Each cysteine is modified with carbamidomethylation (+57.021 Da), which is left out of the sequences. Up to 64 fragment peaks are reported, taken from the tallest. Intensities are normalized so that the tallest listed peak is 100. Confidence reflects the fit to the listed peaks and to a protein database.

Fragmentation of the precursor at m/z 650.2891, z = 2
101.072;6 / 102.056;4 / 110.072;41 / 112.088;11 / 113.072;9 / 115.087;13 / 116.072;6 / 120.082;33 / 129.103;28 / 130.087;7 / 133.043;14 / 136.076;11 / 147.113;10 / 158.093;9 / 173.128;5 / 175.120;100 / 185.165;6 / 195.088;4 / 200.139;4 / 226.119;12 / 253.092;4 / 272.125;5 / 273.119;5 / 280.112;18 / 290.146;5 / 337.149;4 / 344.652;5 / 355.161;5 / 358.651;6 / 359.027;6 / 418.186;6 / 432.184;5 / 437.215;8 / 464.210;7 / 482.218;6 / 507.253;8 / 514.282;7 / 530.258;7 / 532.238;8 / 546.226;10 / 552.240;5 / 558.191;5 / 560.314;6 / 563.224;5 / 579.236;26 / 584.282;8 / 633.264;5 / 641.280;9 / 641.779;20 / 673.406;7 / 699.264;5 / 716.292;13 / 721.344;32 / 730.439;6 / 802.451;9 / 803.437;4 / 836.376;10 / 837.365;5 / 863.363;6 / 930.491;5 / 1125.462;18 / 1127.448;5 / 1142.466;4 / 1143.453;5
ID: CFRDHFFDR, 99%
Mods: only the fixed ones
Monoisotopic mass: 1298.5615 Da
Precursor error: +1.7 ppm
Intensity explained: 60%
Bonds covered: 6 of 8
Observed mass: 1298.564 Da
Order not fixed by the main ion series: C1-R3
Fragment annotation: 175.12 y1, 290.15 y2, 437.22 y3, 584.28 y4, 721.34 y5, 836.38 y6, 464.21 b3, 579.24 b4, 716.29 b5, 358.65 b5++, 863.36 b6, 432.18 b6++, 1125.46 b8, 158.09 y1-NH3, 273.12 y2-NH3, 699.26 b5-NH3, 133.04 a1, 280.11 a2, 641.28 precursor-H2O++, 641.78 precursor-NH3++, 253.09 int. DH, 110.07 immonium H, 112.09 immonium R-NH3, 120.08 immonium F

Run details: The analysed material came from Homo sapiens. The sample: material: lung tissue; clinical group: lung squamous cell carcinoma tumor; method: label-free LC-MS/MS, Q Exactive, basic reversed-phase fractionation; fraction: bRPLC fraction 06. Digestion of the proteins employed trypsin. The fragments were produced by HCD.